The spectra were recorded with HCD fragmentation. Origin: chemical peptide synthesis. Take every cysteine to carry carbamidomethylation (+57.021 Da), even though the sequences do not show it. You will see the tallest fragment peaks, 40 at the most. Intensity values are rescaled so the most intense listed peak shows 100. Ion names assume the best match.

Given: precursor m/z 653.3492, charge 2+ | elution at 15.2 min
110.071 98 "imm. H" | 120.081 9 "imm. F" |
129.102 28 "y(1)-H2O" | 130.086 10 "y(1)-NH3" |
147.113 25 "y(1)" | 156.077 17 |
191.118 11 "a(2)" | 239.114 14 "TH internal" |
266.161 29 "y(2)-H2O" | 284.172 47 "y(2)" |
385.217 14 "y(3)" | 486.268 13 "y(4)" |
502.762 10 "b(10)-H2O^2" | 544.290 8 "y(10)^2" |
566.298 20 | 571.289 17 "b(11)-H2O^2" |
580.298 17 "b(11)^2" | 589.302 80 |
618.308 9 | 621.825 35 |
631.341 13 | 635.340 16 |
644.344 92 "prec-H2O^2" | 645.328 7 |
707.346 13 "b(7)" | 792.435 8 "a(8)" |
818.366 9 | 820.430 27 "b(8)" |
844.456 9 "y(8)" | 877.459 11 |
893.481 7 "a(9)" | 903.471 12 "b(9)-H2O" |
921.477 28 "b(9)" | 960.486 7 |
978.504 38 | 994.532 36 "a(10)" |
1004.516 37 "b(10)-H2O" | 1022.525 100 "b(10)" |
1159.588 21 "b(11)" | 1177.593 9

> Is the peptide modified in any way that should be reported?
None to report.

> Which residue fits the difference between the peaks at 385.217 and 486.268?
Observed difference: 101.051. Matching residue: threonine (T). Residue mass: 101.048.

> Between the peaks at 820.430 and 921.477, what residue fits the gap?
Gap: 101.047 | Match: threonine (T) | Residue mass: 101.048

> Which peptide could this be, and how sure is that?
AFSRSSALTTHK
Probability correct: 99%
Alternative assignments: nothing close

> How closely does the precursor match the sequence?
Using the theoretical m/z of 653.3491, one obtains an error of +0.1 ppm.

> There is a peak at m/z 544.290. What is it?
That's y(10)^2 at m/z 544.290, in other words the last 10 residues (SRSSALTTHK), charge 2+.